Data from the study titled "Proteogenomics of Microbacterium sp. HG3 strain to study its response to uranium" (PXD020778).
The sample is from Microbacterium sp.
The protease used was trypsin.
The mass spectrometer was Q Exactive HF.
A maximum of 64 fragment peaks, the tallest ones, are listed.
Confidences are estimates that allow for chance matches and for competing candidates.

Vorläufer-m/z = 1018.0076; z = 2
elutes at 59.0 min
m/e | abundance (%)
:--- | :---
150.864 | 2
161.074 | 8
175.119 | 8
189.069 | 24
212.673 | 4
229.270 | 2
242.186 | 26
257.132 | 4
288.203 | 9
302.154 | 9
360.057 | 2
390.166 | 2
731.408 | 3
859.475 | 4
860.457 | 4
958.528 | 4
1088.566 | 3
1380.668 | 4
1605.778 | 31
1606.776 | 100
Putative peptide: GMLKPEYEEVQSGVAEIR - 90%
Modifications: none | Chemical formula: C88H143N23O30S | Calculated mass: 2034.0092 Da | Error: -4.2 ppm | Intensity explained: 40% | Protein: Translation initiation factor IF-2 (infB, A0AAJ5SH03) | Location: 814-831 | Residues the ladder does not order: G1-M2, P5-E9, S12-E16
Fragment ions: 1605.778 is y(14), 189.069 is b(2), 288.203 is y(2), 302.154 is b(3), 161.074 is a(2), 175.119 is y(1), 859.475 is y(8), 958.528 is y(9), 731.408 is y(7), 390.166 is internal-PEY